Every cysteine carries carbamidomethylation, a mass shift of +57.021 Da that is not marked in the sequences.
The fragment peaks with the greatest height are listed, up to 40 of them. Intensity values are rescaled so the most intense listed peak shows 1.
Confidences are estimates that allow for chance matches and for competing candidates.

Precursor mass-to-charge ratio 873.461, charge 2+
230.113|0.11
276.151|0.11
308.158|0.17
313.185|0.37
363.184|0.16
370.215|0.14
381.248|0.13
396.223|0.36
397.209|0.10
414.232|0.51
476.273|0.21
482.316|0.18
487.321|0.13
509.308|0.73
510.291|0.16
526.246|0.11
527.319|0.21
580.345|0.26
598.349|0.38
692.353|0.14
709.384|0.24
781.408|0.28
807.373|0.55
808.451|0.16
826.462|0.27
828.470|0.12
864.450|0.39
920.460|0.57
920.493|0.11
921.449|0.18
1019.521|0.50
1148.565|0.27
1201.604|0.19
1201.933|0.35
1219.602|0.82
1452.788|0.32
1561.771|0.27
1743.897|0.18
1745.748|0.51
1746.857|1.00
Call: LAQTLAEVIDQ[Deamidated]SISEK - 0.95
Modifications: deamidation on Q11
Chemical formula: C75H128N18O29
Monoisotopic mass: 1744.9095 Da
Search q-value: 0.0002
Protein match: Glutamate dehydrogenase/leucine dehydrogenase (CCNA_02164, A0A0H3CBC2)
Location: 318-333
Protein's organism: Caulobacter vibrioides
Residues whose order the peaks leave open: L1-A2, Q11-S12, E15-K16
Peaks accounted for: 276.151 is y_2 +EK | 363.184 is y_3 +S | 476.273 is y_4 +I | 692.353 is y_6 +Q[Deamidated]S | 807.373 is y_7 +D | 920.460 is y_8 +I | 1019.521 is y_9 +V | 1148.565 is y_10 +E | 1219.602 is y_11 +A | 1561.771 is y_14 +QTL | 781.408 is y_14^2 | 313.185 is b_3 +LAQ | 414.232 is b_4 +T | 527.319 is b_5 +L | 598.349 is b_6 +A | 826.462 is b_8 +EV | 1201.604 is y_11-H2O | 396.223 is b_4-H2O | 397.209 is b_4-NH3 | 509.308 is b_5-H2O | 510.291 is b_5-NH3 | 580.345 is b_6-H2O | 709.384 is b_7-H2O | 808.451 is b_8-H2O | 864.450 is precursor-H2O^2 | 230.113 is int QT

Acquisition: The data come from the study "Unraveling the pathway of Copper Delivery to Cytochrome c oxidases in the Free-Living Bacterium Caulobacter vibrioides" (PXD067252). The material is from Caulobacter vibrioides NA1000. Sample details: strain: NA1000; material: whole cells. For digestion, trypsin was used. The measurements were made on timsTOF Pro.